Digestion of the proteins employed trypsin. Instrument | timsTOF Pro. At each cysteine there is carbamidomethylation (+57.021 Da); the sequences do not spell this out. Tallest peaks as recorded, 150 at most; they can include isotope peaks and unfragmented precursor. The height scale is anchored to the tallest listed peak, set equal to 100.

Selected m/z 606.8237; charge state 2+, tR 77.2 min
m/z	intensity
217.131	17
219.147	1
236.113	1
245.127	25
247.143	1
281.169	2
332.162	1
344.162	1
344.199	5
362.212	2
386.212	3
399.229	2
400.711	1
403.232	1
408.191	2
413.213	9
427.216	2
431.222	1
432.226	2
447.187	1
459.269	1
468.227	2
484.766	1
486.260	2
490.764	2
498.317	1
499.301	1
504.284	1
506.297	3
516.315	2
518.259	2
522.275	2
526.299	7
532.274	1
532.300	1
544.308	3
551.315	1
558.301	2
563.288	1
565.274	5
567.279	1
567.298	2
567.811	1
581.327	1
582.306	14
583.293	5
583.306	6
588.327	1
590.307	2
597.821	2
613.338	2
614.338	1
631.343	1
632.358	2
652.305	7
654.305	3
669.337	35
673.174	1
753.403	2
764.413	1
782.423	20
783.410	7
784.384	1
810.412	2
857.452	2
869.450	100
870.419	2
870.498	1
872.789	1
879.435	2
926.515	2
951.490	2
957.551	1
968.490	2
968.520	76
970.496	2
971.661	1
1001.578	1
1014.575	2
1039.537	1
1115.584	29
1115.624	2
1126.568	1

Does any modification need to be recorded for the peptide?
No, none to report.

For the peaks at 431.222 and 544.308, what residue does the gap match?
Peak-to-peak difference 113.086; matches leucine or isoleucine (L/I), residue mass 113.084.

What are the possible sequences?
PFVSLSPFYR
Probability correct: 0.99
Runners-up: none

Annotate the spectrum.
- 217.131: a2+
- 245.127: b2+
- 247.143: int FV
- 332.162: int SPF
- 344.199: b3+
- 403.232: a4+
- 408.191: int PFY
- 413.213: b4-H2O+
- 431.222: b4+
- 468.227: y3-NH3+
- 484.766: y8++
- 516.315: a5+
- 526.299: b5-H2O+
- 544.308: b5+
- 558.301: y9++
- 565.274: y4-NH3+
- 582.306: y4+
- 583.306: y4+ isotope
- 597.821: precursor-H2O++
- 613.338: b6-H2O+
- 631.343: b6+
- 652.305: y5-NH3+
- 669.337: y5+
- 764.413: y6-H2O+
- 782.423: y6+
- 857.452: b8-H2O+
- 869.450: y7+
- 951.490: y8-NH3+
- 968.520: y8+
- 1115.584: y9+

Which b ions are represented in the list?
b2, b3, b4, b5 and b6.

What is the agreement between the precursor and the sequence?
The m/z calculates to 606.8242, so the error is -0.9 ppm.

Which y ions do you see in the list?
y4, y5, y6, y7, y8 and y9.